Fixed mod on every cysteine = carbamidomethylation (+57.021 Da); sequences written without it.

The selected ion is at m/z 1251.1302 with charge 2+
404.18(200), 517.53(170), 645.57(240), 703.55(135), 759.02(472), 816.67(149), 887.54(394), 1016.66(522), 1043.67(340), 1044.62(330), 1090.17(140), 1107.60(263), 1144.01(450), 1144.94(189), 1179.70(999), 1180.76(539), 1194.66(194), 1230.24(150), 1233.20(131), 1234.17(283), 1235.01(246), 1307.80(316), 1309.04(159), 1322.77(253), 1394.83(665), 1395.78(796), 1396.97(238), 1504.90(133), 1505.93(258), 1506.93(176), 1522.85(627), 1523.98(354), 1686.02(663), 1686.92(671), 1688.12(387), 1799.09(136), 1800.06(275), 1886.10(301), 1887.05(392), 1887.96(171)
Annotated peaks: -
Best hit: unidentified
Measured neutral mass: 2500.246 Da

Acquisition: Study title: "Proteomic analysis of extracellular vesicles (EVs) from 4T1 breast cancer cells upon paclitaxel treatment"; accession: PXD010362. Source organism: Mus musculus. Sample details: strain: 4T1; material: extracellular vesicles; treatment: paclitaxel; time: 72 h; medium: EV-depleted medium with 5% FBS. Mass spectrometer used: LTQ Orbitrap Elite. MS2 resolution: low (0.5 m/z tolerance).